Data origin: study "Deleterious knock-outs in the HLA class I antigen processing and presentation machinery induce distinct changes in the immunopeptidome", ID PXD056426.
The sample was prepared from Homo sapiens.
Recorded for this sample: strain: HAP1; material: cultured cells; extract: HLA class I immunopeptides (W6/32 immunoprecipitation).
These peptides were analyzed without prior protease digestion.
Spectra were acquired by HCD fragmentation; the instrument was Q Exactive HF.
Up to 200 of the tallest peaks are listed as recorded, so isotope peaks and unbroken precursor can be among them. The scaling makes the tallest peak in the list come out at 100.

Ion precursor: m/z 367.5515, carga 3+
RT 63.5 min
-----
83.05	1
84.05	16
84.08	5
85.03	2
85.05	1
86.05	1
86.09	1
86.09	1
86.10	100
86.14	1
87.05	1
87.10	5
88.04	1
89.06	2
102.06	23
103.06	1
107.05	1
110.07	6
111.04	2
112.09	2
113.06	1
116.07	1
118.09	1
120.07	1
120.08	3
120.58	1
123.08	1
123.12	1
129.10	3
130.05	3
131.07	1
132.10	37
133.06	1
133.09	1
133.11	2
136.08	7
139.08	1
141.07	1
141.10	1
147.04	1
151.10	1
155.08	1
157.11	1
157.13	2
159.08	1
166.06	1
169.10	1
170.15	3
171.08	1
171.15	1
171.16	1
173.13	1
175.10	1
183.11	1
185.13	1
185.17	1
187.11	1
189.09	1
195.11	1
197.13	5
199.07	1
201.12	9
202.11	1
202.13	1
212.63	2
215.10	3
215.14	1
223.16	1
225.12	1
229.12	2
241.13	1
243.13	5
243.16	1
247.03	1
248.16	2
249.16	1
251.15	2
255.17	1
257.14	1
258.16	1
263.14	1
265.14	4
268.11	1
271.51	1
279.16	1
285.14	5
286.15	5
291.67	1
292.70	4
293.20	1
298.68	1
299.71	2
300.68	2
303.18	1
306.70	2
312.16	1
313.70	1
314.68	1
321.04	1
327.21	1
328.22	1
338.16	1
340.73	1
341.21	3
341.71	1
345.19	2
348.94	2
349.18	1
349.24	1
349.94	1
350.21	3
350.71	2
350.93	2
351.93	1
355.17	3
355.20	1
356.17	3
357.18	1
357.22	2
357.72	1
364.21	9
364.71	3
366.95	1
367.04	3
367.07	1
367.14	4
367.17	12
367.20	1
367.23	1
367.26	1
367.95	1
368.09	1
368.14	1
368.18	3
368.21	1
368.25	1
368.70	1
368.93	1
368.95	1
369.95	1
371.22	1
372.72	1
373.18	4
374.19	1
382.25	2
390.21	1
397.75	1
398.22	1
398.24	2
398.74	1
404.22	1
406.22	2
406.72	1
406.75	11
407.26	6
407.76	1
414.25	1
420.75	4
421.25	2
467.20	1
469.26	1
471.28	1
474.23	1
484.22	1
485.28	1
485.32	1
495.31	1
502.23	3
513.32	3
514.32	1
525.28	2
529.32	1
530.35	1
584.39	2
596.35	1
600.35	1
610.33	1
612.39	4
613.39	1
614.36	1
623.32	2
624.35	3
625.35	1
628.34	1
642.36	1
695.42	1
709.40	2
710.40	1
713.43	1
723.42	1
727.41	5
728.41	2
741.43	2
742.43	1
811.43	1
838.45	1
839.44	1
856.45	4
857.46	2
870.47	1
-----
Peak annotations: 84.05 is immonium E-18; 84.08 is immonium K-17; 85.05 is immonium E-18+i; 86.10 is immonium L/I; 87.10 is immonium L/I+i; 88.04 is immonium D; 102.06 is immonium E; 103.06 is immonium E+i; 112.09 is immonium R-17; 132.10 is y1; 133.11 is y1+i; 187.11 is int(VD-28); 201.12 is int(DI-28); 202.13 is int(DI-28)+i; 215.10 is int(VD); 229.12 is int(DI); 243.13 is y2-18; 248.16 is b4-18(2+); 258.16 is a2; 286.15 is b2; 306.70 is b5(2+); 355.20 is b6-18(2+); 364.21 is b6(2+); 364.71 is b6(2+)+i; 414.25 is b3; 420.75 is b7(2+); 421.25 is b7(2+)+i; 485.28 is b8(2+); 485.32 is a4; 495.31 is b4-18; 513.32 is b4; 514.32 is b4+i; 584.39 is a5; 612.39 is b5; 613.39 is b5+i; 709.40 is b6-18; 710.40 is b6-18+i; 727.41 is b6; 728.41 is b6+i
ID: REKVVDIEI [possible, 50%]; or REKVVDIEL [possible, 50%]
These differ only by I and L, which have the same mass.